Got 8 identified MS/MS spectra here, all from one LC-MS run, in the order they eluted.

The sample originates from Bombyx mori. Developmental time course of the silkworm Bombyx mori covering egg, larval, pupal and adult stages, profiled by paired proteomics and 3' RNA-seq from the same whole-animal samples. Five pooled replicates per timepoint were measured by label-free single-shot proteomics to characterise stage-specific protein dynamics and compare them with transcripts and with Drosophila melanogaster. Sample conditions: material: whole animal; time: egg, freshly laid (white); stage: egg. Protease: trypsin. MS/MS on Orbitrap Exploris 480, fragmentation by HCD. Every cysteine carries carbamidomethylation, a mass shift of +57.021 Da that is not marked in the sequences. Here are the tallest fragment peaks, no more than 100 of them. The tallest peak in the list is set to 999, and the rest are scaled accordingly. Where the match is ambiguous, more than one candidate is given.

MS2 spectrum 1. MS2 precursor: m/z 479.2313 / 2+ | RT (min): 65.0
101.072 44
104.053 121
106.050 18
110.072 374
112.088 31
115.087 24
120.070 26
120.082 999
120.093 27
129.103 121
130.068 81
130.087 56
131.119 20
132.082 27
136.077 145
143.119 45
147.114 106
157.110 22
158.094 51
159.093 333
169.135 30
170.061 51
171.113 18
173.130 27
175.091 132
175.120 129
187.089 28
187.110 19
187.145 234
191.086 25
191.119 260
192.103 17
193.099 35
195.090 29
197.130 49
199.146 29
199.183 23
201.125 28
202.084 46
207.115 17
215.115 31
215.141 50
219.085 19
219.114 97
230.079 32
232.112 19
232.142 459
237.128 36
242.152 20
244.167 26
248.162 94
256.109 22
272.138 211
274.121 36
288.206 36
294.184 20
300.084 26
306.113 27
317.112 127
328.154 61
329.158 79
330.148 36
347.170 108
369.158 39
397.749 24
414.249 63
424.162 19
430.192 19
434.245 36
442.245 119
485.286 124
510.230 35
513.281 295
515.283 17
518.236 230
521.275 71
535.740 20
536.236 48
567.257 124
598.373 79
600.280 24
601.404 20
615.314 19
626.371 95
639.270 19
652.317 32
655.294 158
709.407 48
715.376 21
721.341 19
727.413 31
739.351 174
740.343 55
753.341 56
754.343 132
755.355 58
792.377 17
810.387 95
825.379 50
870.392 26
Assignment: FASMSWTK
Posterior probability: 99%
Alternatives: none
Chemical formula: C44H64N10O12S
Mass error: +5.7 ppm
Intensity explained: 33%
Fragment assignments: immonium F (120.082); immonium W (159.093); a2 (191.119); y6 (739.351); y1-H2O (129.103); immonium M (104.053); y1 (147.114); b2 (219.114); y7 (810.387); y2 (248.162); y4 (521.275); y1-NH3 (130.087); y3 (434.245); y5 (652.317); internal SMS (306.113); y6-H2O (721.341); y7-H2O (792.377)
Apparently also in the isolation window: RDGLALTLSNDVHGNDGR (4+), giving y1 (175.120); y2 (232.142); b2 (272.138); b3 (329.158); y3 (347.170); b4 (442.245); b5 (513.281); y5 (518.236); b6 (626.371); y6 (655.294); b7 (727.413)

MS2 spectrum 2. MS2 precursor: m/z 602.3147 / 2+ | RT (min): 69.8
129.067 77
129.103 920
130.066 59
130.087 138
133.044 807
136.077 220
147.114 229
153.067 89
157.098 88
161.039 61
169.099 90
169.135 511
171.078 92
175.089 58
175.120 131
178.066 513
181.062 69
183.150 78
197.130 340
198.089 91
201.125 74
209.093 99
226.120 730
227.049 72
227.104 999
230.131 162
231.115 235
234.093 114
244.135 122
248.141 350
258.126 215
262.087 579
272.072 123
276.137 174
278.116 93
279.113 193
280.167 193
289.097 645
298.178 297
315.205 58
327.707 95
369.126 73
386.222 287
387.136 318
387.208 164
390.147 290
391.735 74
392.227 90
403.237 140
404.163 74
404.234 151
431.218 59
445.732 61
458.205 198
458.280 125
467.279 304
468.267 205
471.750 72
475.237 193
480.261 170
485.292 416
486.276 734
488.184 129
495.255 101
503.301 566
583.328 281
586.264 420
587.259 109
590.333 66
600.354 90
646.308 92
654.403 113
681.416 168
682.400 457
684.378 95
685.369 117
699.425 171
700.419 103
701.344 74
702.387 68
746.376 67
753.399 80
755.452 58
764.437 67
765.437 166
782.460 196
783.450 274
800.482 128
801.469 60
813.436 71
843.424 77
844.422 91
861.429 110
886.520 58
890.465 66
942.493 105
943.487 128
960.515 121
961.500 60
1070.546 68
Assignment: QFKVPVTCQP
Posterior probability: 99%
Alternatives: none
Chemical formula: C54H86N14O15S
Mass error: +2.5 ppm
Intensity explained: 51%
Fragment assignments: y2-NH3 (227.104); immonium C(cam) (133.044); b4-NH3 (486.276); y2-H2O (226.120); b4 (503.301); b6-NH3 (682.400); y5-H2O (586.264); b4-H2O (485.292); a2 (248.141); y3-NH3 (387.136); internal PVT (298.178); internal TCQ (390.147); b3-H2O (386.222); b5-NH3 (583.328); b7-NH3 (783.450); b2-H2O (258.126); b7-H2O (782.460); internal PVT-H2O (280.167); b2 (276.137); b6 (699.425); b6-H2O (681.416); b3-NH3 (387.208); b3 (404.234); y4-NH3 (488.184); b7 (800.482); b8-NH3 (943.487); y2 (244.135); b8 (960.515); y5-NH3 (587.259); b8-H2O (942.493); b5 (600.354); b7-NH3^2 (392.227); y3 (404.163); y6 (701.344); b7-H2O^2 (391.735); b8-H2O^2 (471.750); b9-H2O (1070.546)

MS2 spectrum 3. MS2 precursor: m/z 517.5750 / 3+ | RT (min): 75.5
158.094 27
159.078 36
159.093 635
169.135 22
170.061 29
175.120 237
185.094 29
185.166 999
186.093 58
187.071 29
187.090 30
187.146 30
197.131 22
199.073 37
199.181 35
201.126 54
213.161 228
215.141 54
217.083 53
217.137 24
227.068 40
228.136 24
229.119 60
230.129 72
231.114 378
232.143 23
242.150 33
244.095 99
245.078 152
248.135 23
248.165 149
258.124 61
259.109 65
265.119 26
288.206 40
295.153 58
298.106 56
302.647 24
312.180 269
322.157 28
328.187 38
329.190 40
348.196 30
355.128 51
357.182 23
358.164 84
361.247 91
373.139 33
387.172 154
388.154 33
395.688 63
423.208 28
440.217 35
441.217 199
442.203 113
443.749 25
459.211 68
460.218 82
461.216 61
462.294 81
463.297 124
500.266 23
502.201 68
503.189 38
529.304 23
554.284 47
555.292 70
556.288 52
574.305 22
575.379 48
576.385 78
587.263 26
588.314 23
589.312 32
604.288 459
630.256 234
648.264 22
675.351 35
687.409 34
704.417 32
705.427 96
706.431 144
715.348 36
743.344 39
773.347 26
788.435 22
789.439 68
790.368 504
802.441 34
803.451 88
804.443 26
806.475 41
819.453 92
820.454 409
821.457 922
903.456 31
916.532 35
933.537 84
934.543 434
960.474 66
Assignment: QFEDAGIWYEHR
Posterior probability: 99%
Alternatives: none
Chemical formula: C71H95N19O21
Mass error: +5.3 ppm
Intensity explained: 32%
Fragment assignments: immonium W (159.093); y5 (790.368); y4 (604.288); y2 (312.180); y1 (175.120); b6-H2O (630.256); b3-H2O (387.172); internal DAG (244.095); b4-H2O (502.201); y7 (960.474); b2-NH3 (259.109); y5^2 (395.688); b2-H2O (258.124); y2-NH3 (295.153); b7-H2O (743.344); internal EDAG (373.139); internal AGI (242.150); b3-NH3 (388.154); y6 (903.456); y3-H2O (423.208); y1-NH3 (158.094); y4-NH3 (587.263); y5-NH3 (773.347); y4^2 (302.647); internal DAGI (357.182); b6 (648.264)
Apparently also in the isolation window: VLDELTLTK (2+), giving b2 (213.161); b3 (328.187); y3 (361.247); y4 (462.294); y5 (575.379); y7 (819.453)

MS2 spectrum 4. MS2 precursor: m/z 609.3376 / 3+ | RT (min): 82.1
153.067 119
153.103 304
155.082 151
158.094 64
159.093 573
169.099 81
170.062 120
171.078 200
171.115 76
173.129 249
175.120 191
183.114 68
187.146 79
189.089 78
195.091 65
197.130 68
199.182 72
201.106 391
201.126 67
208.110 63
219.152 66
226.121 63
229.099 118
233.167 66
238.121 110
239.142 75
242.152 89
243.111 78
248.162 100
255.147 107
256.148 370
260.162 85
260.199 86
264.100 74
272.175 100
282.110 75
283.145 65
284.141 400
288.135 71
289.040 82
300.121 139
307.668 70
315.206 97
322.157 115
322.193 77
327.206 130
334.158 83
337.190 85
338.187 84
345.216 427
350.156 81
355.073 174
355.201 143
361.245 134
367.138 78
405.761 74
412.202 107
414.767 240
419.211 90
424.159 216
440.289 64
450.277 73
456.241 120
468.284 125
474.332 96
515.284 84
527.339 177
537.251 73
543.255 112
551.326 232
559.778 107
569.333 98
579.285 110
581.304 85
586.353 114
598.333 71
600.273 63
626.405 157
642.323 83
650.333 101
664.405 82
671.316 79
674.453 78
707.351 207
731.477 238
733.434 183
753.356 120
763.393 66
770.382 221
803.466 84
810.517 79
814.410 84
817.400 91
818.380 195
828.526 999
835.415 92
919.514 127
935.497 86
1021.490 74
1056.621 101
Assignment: GDKNQVGAPMPGTVLTIK
Posterior probability: 99%
Alternatives: none
Chemical formula: C79H136N22O25S
Mass error: +7.8 ppm
Intensity explained: 23%
Fragment assignments: y8 (828.526); y8^2 (414.767); y7 (731.477); b8 (770.382); internal PGTV (355.201); y3 (361.245); internal PGTVL (468.284); b8-NH3 (753.356); b5 (543.255); y10 (1056.621); internal PGTVLT (569.333); y4 (474.332); y2 (260.199); b6 (642.323); y8-H2O (810.517); y6 (674.453); y8-H2O^2 (405.761); b3-H2O (283.145); internal GAP (226.121)

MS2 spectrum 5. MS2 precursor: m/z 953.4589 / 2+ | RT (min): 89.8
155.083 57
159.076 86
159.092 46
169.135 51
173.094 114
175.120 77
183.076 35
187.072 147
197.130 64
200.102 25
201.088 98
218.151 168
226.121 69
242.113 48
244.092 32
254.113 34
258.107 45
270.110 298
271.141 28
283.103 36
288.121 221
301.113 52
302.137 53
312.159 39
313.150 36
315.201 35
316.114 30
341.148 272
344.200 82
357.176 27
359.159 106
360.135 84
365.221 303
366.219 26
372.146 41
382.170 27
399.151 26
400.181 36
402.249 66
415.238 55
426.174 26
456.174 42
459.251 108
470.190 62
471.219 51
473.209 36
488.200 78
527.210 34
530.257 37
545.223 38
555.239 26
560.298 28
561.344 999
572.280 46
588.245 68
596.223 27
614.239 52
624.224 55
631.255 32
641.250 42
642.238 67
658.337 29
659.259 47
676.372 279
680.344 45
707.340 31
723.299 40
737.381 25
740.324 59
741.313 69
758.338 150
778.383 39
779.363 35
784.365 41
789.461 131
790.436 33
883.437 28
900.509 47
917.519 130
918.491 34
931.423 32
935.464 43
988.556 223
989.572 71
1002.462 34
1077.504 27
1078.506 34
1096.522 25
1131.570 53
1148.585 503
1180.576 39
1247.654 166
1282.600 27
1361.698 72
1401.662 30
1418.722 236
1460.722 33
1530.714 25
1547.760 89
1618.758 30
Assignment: DATAEGNVCAQIDPVFAK
Posterior probability: 99%
Alternatives: none
Chemical formula: C81H128N22O29S
Mass error: +4.9 ppm
Intensity explained: 70%
Fragment assignments: y5 (561.344); y10 (1148.585); y3 (365.221); b3-H2O (270.110); y6 (676.372); b4-H2O (341.148); y13 (1418.722); y9 (988.556); b3 (288.121); y2 (218.151); y11 (1247.654); b8 (758.338); b2 (187.072); y7 (789.461); y8 (917.519); internal AT (173.094); b4 (359.159); internal AE (201.088); y14 (1547.760); a2 (159.076); internal CAQ (360.135); internal PVF (344.200); b5 (488.200); y12 (1361.698); b8-NH3 (741.313); b7-NH3 (642.238); internal PV (197.130); b5-H2O (470.190); b8-H2O (740.324); internal AT-H2O (155.083); internal PVFA (415.238); internal TAE (302.137); internal PV-CO (169.135); internal DPV (312.159); b6 (545.223); internal AE-H2O (183.076); b6-H2O (527.210); internal GNV (271.141)

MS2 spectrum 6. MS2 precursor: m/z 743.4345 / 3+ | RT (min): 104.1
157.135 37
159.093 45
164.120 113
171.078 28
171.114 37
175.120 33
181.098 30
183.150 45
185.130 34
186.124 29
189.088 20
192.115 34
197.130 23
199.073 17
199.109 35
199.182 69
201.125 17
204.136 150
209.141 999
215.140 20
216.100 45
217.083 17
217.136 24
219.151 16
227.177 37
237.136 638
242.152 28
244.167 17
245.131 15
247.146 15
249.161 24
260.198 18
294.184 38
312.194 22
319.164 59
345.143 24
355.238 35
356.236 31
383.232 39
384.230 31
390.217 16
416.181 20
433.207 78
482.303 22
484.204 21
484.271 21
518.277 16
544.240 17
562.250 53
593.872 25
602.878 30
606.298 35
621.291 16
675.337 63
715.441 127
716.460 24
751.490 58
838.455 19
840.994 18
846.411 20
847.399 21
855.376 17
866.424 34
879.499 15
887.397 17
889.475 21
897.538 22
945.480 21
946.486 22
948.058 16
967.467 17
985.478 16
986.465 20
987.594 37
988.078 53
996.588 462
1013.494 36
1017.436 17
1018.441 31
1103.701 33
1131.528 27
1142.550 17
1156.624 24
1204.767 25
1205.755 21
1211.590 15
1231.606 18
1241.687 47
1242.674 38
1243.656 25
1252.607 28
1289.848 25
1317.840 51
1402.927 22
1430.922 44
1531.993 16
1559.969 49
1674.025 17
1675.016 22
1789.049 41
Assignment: HVPTLAVLRPGVVTILENDGK
Posterior probability: 99%
Alternatives: none
Chemical formula: C100H170N28O29
Mass error: +5.7 ppm
Intensity explained: 62%
Taxon: Bombyx mori
Fragment assignments: a2 (209.141); b2 (237.136); y19^2 (996.588); y2 (204.136); y4 (433.207); internal IL-CO (199.182); y6 (675.337); y3 (319.164); y19-NH3^2 (988.078); y5 (562.250); y12 (1241.687); internal PTLA (383.232); internal PTL-H2O (294.184); internal AV (171.114); internal IL (227.177); internal LA-CO (157.135); internal PT (199.109); internal LA (185.130); internal PT-H2O (181.098); y2-H2O (186.124); internal VP (197.130); y17^2 (897.538); internal PTLAV (482.303); internal PTL (312.194); y8 (889.475); internal TL (215.140); y4-NH3 (416.181); y16^2 (840.994); y5-H2O (544.240); internal VT (201.125); y18^2 (948.058)

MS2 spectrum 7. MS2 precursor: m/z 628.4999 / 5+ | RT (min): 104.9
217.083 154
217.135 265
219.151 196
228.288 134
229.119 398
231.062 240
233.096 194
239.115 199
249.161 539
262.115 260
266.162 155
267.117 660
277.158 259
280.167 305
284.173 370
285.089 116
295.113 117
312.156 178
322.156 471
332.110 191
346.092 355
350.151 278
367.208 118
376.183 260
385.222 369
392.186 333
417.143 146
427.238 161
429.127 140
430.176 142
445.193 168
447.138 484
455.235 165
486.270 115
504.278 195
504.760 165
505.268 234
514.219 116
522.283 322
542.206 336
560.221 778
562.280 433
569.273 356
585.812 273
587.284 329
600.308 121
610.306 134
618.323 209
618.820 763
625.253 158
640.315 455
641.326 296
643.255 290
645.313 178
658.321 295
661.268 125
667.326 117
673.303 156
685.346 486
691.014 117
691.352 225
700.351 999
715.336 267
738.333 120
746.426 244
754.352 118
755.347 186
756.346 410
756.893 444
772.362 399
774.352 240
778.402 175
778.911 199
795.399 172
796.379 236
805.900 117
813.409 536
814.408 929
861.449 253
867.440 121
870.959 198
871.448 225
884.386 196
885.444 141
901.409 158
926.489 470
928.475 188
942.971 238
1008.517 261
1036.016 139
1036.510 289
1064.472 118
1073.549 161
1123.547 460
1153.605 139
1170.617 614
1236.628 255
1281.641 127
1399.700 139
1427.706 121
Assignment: ITDDDLTMYWDDVKEQPFLQYHTHK
Posterior probability: 99%
Alternatives: none
Chemical formula: C142H204N34O45S
Mass error: +6.1 ppm
Intensity explained: 40%
Fragment assignments: b5 (560.221); y9 (1170.617); y6 (813.409); y5 (685.346); internal TDDD (447.138); y7 (926.489); b7-H2O (756.346); y5^3 (229.119); y2 (284.173); y3 (385.222); internal DDD (346.092); b5-H2O (542.206); y4 (522.283); y10-NH3^2 (641.326); y16^2 iso1 (1036.510); y9^2 (585.812); b7 (774.352); y15^2 (942.971); y6-NH3 (796.379); y16^3 iso1 (691.352); y4-H2O (504.278); internal TDD (332.110); b3-H2O (312.156); a6 (645.313); y12^2 (778.402); y6-H2O (795.399); b4 (445.193); y7-NH3^2 (455.235); y8 (1073.549); b6 (673.303); y2-H2O (266.162); internal WDD (417.143); y14^2 (885.444); y16^2 (1036.016); y10-NH3 (1281.641); y11 (1427.706); y3-H2O (367.208); y16^3 (691.014); y5-H2O (667.326); internal QPFL (486.270)
Apparently also in the isolation window: EPVFNANIDLYLDFDKNKNDK (4+), giving y3 (376.183); b5 (587.284); y5 (618.323); b6 (658.321); b7 (772.362); y7 (861.449); y8 (1008.517); y9 (1123.547); y10 (1236.628); y11 (1399.700)

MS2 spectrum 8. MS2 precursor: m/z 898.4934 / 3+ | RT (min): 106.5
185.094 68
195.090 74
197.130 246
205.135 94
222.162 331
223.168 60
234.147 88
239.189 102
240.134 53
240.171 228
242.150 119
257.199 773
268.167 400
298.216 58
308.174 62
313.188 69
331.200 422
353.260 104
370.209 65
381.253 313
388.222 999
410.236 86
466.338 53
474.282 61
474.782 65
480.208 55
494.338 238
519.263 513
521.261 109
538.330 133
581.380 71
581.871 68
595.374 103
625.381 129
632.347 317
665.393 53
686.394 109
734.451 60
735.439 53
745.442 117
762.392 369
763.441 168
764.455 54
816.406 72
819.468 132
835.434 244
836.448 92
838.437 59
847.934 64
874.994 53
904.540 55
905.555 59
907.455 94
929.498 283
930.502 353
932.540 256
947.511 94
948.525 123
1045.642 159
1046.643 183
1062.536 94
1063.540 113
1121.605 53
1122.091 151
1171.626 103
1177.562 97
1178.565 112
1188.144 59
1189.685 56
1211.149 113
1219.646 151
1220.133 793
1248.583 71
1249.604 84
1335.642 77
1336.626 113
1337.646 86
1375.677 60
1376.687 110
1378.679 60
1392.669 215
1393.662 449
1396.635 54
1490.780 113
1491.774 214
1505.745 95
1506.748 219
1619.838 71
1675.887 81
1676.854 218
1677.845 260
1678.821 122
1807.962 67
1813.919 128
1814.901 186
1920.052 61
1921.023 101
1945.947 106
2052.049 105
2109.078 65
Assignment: KKPVALLMHGLLGSADDW[Oxidation]LLMGPSK
Posterior probability: 99%
Alternatives: none
Chemical formula: C122H201N31O33S2
Mass error: +5.2 ppm
Intensity explained: 40%
Taxon: Bombyx mori
Fragment assignments: y4 (388.222); b2 (257.199); y5 (519.263); y3 (331.200); internal PVA (268.167); y6 (632.347); internal PVAL (381.253); y8-H2O (929.498); internal PVALL (494.338); b2-NH3 (240.171); y13 (1392.669); b10^2 (538.330); internal PVALLM (625.381); y7 (745.442); y9 iso1 (1063.540); y10 iso1 (1178.565); b2-H2O (239.189); y10 (1177.562); y14 (1505.745); y9 (1062.536); y8 (947.511); y2 (234.147); y12 (1335.642); y3-H2O (313.188); y4-H2O (370.209); internal HGL (308.174); y16^2 (838.437); internal ALL (298.216)